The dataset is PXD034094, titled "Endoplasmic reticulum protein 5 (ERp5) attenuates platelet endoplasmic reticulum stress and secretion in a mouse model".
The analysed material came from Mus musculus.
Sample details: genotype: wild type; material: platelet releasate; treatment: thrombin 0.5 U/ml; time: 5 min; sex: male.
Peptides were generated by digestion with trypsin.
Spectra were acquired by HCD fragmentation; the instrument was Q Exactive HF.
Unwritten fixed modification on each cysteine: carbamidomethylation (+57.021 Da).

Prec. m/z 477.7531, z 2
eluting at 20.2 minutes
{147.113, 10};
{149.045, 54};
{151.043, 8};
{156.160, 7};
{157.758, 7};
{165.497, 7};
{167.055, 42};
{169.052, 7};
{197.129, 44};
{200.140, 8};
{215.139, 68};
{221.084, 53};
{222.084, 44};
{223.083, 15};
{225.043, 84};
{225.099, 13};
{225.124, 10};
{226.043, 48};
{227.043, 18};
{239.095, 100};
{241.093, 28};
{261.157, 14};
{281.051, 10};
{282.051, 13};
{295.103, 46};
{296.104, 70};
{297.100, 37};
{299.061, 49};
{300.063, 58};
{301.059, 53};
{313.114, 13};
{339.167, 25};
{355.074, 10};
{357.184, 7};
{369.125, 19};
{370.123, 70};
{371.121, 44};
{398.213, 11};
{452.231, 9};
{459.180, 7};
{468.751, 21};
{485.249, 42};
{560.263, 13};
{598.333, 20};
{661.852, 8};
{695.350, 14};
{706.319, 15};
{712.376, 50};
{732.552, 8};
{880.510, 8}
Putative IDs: {"EINLSHNK": "firm"}
Elemental formula: C40H67N13O14
Theoretical neutral mass: 953.4930 Da
Explained intensity: 20%
Cleavages seen: 6 of 7
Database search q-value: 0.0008
Protein: Osteomodulin (Omd, O35103)
Organism: Mus musculus
Measured neutral mass: 953.492 Da
Ions assigned: y1 = 147.11 | a2 = 215.14 | b2-H2O = 225.12 | y2 = 261.16 | b3-H2O = 339.17 | y3 = 398.21 | p-H2O++ = 468.75 | y4 = 485.25 | y5 = 598.33 | y6-NH3 = 695.35 | y6 = 712.38